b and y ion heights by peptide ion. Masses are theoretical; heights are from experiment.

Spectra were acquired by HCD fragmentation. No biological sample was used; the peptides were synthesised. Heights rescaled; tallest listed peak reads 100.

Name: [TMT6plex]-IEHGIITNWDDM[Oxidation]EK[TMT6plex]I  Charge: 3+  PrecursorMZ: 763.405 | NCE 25
554.322:100 b8^2
995.492:89 y6
446.776:85 b6^2
390.234:80 b5^2
647.361:70 b9^2
704.875:66 b10^2
762.388:48 b11^2
779.461:47 b5
497.300:46 b7^2
489.360:38 y2
880.465:37 y5
591.289:36 y7^2
333.692:33 b4^2
892.545:26 b6
765.438:25 y4
1181.571:25 y7
618.402:24 y3
698.834:22 y9^2
900.427:22 b13^2
1107.636:20 b8
1295.614:17 y8
835.906:16 b12^2
1396.662:16 y9
666.377:15 b4
648.311:12 y8^2
755.376:10 y10^2
993.593:8 b7
440.736:6 y5^2

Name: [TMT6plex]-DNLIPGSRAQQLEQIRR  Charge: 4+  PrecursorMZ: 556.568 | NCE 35
572.324:100 b3
459.240:67 b2
175.119:44 y1
761.931:44 b12^2
769.929:44 y13^2
513.622:30 y13^3
286.685:14 y4^2
685.408:14 b4
345.197:13 b1
571.325:11 y9^2
683.718:8 b16^3
705.389:6 b11^2
826.471:6 y14^2
551.317:5 y14^3
627.026:5 y16^3
641.359:5 b10^2
692.892:5 y11^2
541.811:3 b8^2
721.403:3 y12^2
222.656:2 y3^2
331.220:2 y2
351.206:2 y5^2
407.748:2 y6^2
701.405:2 y5
890.481:2 b14^2

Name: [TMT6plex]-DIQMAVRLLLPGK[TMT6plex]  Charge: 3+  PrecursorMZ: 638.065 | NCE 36
530.350:100 y3
784.500:33 y12^2
691.923:27 b10^2
522.297:23 b7^2
345.197:22 b1
376.276:22 y1
643.434:20 y4
788.417:20 b5
635.381:16 b9^2
265.679:15 y3^2
586.340:14 b3
727.958:13 y11^2
869.602:12 y6
717.380:11 b4
887.486:10 b6
1382.839:9 b10
756.518:8 y5
433.297:7 y2
458.281:7 b2
663.928:6 y10^2
578.839:5 b8^2
768.960:5 b12^2
513.355:4 y7^2
1269.755:3 b9

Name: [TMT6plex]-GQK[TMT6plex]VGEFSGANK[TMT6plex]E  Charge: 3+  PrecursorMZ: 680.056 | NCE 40
529.324:100 b6^2
386.758:53 b3^2
834.452:47 y6
747.420:42 y5
464.803:37 b5^2
602.858:36 b7^2
619.361:31 y3
646.374:25 b8^2
674.885:25 b9^2
1167.584:25 y9
505.318:24 y2
981.520:24 y7
436.292:22 b4^2
690.398:17 y4
710.403:17 b10^2
772.508:15 b3
1057.641:14 b6
767.425:10 b11^2
1266.653:7 y10
148.060:5 y1
876.488:5 y12^2
928.598:5 b5
287.192:3 b1
812.459:3 y11^2
1110.563:3 y8
1348.763:3 b9

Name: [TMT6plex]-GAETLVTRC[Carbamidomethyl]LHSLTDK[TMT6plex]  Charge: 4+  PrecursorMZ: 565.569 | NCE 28
592.350:100 y3
518.947:88 b12^3
489.936:59 b11^3
491.303:35 y2
556.642:35 b13^3
376.276:29 y1
665.871:29 b10^2
734.401:24 b11^2
590.324:18 b14^3
705.434:18 y4
628.666:12 b15^3
701.403:12 b5
792.466:12 y5
296.679:6 y3^2
487.271:6 b3
588.319:6 b4
591.668:6 y13^3

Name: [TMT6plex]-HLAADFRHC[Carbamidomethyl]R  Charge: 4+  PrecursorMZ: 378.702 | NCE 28
388.193:100 y5^2
367.229:73 b1
516.743:64 y8^2
481.225:38 y7^2
369.211:19 b5^2
276.179:15 b3^2
184.118:10 b1^2
240.660:10 b2^2
480.313:10 b2
573.285:9 y9^2
445.706:8 y6^2
175.119:7 y1
472.209:7 y3
311.697:4 b4^2
335.150:2 y2
344.831:2 y8^3
551.350:2 b3
347.533:1 b7^3
382.526:1 y9^3
622.387:1 b4

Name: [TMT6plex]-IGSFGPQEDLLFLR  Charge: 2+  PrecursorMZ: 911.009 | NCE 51
175.119:100 y1
691.398:88 b5
487.308:77 b3
400.276:44 b2
343.254:43 b1
634.376:39 b4
661.440:29 y5
288.203:16 y2
1160.578:12 b9
435.271:10 y3
548.355:8 y4
916.509:6 b7
776.466:4 y6
1045.552:4 b8
905.509:2 y7
1033.568:1 y8

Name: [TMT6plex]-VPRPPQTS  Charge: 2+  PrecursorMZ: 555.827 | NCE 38
782.416:100 y7
329.239:83 b1
529.262:60 y5
503.306:15 b7^2
388.753:11 b5^2
452.782:11 b6^2
207.098:10 y2
582.393:10 b3
432.209:8 y4
335.156:2 y3
340.226:2 b4^2

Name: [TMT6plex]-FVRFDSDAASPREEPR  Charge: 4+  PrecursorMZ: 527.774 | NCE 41
272.172:100 y2
548.785:72 b7^2
447.755:31 b5^2
506.762:28 y9^2
175.119:26 y1
584.303:23 b8^2
377.239:16 b1
619.822:15 b9^2
607.792:13 y11^2
476.307:12 b2
612.974:12 b14^3
316.708:9 b3^2
530.257:8 y4
663.338:8 b10^2
392.209:5 y6^2
526.946:5 b12^3
665.305:5 y12^2
401.214:4 y3
471.244:4 y8^2
564.276:4 y10^2
738.839:4 y13^2
435.725:3 y7^2
491.271:3 b6^2
569.960:3 b13^3
645.325:3 b15^3
854.436:2 b13^2
577.952:1 y15^3
711.864:1 b11^2

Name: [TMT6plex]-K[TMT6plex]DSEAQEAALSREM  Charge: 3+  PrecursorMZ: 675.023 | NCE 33
351.731:100 b2^2
623.838:86 b7^2
659.356:71 b8^2
459.768:57 b4^2
559.316:57 b6^2
694.875:57 b9^2
777.392:43 y7
495.287:29 b5^2
706.355:29 y6
906.435:29 y8
635.318:14 y5
1321.605:14 y12

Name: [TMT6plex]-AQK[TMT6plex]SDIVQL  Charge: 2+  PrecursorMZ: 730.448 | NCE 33
494.795:100 b5^2
600.871:68 b7^2
664.901:68 b8^2
551.337:44 b6^2
260.160:6 y2
1200.735:6 b7
301.207:5 b1
988.583:5 b5
1101.667:4 b6
359.229:2 y3
429.266:2 b2
437.282:2 b4^2
1031.630:1 y7